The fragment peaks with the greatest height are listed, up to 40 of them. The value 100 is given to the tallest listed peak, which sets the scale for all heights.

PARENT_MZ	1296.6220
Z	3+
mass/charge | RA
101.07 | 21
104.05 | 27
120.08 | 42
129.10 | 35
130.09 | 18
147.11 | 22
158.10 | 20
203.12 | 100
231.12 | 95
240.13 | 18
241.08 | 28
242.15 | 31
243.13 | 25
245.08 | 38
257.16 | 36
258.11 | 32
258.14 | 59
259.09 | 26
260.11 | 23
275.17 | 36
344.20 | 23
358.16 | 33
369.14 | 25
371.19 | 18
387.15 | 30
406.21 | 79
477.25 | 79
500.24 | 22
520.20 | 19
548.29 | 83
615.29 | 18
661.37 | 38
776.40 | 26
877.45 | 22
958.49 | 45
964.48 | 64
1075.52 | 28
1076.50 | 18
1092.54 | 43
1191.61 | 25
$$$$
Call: MVIEDEKISLDELQEEIAGFEDYVQSTDIAAMQK
Assignment confidence: probable
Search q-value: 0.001
Source protein: Elongation factor 1-beta (NCU06035, Q7S4F0)
Protein positions: 197-230
Observed mass: 3886.844 Da
Specificity: one end was not made by the enzyme
Order taken from the database: M1-V2, E4-I8, S9-Y23
Ion assignments:
- Imm-Q, 101.07
- Imm-M, 104.05
- Imm-F, 120.08
- y1-H2O, 129.10
- y1-NH3, 130.09
- y1, 147.11
- a2, 203.12
- b2, 231.12
- int. EE-H2O, 241.08
- int. LQ, 242.15
- int. IE, 243.13
- int. ED, 245.08
- y2-H2O, 257.16
- int. QE, 258.11
- y2-NH3, 258.14
- int. EE, 259.09
- int. MQ, 260.11
- y2, 275.17
- b3, 344.20
- int. IED, 358.16
- int. QEE-H2O, 369.14
- int. QEE, 387.15
- y3, 406.21
- y4, 477.25
- int. ELQE, 500.24
- y5, 548.29
- y6, 661.37
- y7, 776.40
- y8, 877.45
- b8, 958.49
- y9, 964.48
- y10-NH3, 1075.52
- y10, 1092.54
- y11, 1191.61

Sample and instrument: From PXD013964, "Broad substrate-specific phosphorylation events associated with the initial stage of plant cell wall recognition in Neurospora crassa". This sample is of Neurospora crassa origin. The sample: strain: FGSC 2489; genotype: wild type; medium: Vogel's salts, pre-grown on 2% sucrose; treatment: cellobiose; dose: 0.5%; time: 2 minute. Digestion was done with trypsin. Instrument = Q Exactive.